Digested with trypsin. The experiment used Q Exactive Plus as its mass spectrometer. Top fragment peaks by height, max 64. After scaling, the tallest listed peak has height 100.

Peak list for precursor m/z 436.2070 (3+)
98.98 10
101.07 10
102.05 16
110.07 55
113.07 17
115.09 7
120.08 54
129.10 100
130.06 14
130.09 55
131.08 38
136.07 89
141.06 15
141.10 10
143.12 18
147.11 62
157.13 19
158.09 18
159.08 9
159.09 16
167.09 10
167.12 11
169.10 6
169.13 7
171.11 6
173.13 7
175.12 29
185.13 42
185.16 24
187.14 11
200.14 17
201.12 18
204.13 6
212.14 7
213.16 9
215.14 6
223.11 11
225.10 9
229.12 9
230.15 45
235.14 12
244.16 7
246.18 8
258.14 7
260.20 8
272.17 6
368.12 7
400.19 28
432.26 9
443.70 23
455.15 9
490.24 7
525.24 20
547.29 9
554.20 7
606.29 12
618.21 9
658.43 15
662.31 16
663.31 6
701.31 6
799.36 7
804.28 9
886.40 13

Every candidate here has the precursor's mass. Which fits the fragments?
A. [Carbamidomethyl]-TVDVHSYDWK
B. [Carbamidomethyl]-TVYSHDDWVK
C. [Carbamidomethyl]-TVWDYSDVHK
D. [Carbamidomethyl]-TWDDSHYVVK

Answer: B ([Carbamidomethyl]-TVYSHDDWVK). Matching the b and y ions to the spectrum gives 4 for A, 12 for B, 4 for C and 4 for D.

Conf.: fairly high
Fragment matches: y1 (147.11), y2 (246.18), y3 (432.26), y4 (547.29), y5 (662.31), y6 (799.36), y6^2 (400.19), y7 (886.40), y7^2 (443.70), y8^2 (525.24), b1 (159.08), b2 (258.14), y1-H2O (129.10), y1-NH3 (130.09), a1 (131.08), a2 (230.15), int. SH (225.10), int. HDD (368.12), int. SHDD (455.15), int. HDDW (554.20), immonium H (110.07), immonium Y (136.07), immonium W (159.09)